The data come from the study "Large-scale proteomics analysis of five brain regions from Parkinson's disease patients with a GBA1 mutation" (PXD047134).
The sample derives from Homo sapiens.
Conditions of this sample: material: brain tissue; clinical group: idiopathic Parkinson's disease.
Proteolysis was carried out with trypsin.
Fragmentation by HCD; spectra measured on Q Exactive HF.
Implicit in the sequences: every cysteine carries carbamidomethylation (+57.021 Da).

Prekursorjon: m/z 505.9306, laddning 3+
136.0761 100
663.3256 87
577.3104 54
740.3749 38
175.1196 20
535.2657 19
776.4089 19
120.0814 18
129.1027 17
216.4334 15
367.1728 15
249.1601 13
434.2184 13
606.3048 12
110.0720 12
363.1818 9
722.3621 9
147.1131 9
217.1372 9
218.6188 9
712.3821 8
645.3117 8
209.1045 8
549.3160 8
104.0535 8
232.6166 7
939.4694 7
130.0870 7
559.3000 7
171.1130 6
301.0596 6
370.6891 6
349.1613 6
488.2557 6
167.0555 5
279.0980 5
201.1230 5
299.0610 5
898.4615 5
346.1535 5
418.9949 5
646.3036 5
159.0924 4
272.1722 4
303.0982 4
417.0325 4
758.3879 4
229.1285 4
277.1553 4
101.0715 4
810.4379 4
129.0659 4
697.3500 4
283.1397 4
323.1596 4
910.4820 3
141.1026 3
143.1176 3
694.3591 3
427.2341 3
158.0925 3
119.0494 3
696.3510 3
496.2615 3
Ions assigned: 101.0715 (internal-AG-CO), 104.0535 (M immonium), 110.0720 (H immonium), 129.0659 (internal-AG), 136.0761 (Y immonium), 143.1176 (internal-LG-CO), 158.0925 (y1-NH3), 171.1130 (internal-LG), 175.1196 (y1), 209.1045 (b2), 232.6166 (b5++), 249.1601 (internal-LY-CO), 277.1553 (internal-LY), 323.1596 (y7-H2O++), 346.1535 (y3-NH3), 349.1613 (b4-H2O), 363.1818 (y3), 367.1728 (b4), 370.6891 (b7++), 427.2341 (b8++), 434.2184 (y4), 535.2657 (y5), 549.3160 (a6), 559.3000 (b6-H2O), 577.3104 (b6), 606.3048 (y6), 645.3117 (y7-H2O), 646.3036 (y7-NH3), 663.3256 (y7), 712.3821 (a7), 722.3621 (b7-H2O), 740.3749 (b7), 758.3879 (p++), 776.4089 (y8), 910.4820 (b9), 939.4694 (y9)
Hits:
  HAGTPLYLGATAGMR	secure, 99%
Theoretical neutral mass: 1514.7664 Da
Error: +2.4 ppm
Explained intensity: 76%
Bond coverage: 11 of 14
From protein: Ectonucleoside triphosphate diphosphohydrolase 2 (ENTPD2, Q9Y5L3)
Residues: 112-126
Observed mass: 1514.770 Da
Residues the ladder does not order: H1-A2, G3-T4, G13-M14